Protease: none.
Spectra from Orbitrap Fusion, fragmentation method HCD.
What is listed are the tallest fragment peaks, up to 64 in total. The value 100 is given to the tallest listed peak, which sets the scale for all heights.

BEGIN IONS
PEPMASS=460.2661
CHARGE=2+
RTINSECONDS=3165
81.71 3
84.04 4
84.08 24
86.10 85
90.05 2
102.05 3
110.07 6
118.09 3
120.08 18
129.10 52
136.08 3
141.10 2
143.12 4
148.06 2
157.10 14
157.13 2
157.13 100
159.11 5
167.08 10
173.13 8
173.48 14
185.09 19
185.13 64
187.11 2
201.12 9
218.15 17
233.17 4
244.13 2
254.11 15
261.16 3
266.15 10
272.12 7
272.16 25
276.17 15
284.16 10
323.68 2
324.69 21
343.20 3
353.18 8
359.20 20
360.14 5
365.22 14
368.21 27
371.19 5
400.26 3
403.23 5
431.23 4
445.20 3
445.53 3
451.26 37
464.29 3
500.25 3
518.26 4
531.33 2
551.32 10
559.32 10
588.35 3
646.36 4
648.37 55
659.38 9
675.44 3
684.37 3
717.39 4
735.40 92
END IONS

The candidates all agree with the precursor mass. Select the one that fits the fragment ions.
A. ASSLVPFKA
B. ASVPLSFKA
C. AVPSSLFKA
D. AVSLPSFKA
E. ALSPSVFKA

E: ALSPSVFKA.

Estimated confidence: near certain, 99%
Fragment annotation: immonium K-NH3 = 84.08, immonium L/I = 86.10, y1 = 90.05, immonium F = 120.08, internal-SP-CO = 157.10, a2 = 157.13, internal-SV-CO = 159.11, internal-SP-H2O = 167.08, internal-SP = 185.09, b2 = 185.13, internal-SV = 187.11, y2-NH3 = 201.12, y2 = 218.15, internal-SPS-H2O = 254.11, internal-PSV-H2O = 266.15, internal-SPS = 272.12, b3 = 272.16, internal-FK = 276.17, internal-PSV = 284.16, y6^2 = 324.69, y7-H2O^2 = 359.20, y3 = 365.22, y7^2 = 368.21, internal-SPSV = 371.19, internal-PSVF = 431.23, precursor-H2O^2 = 451.26, y4 = 464.29, y5 = 551.32, internal-PSVFK = 559.32, y6 = 648.37, b7-H2O = 684.37, y7-H2O = 717.39, y7 = 735.40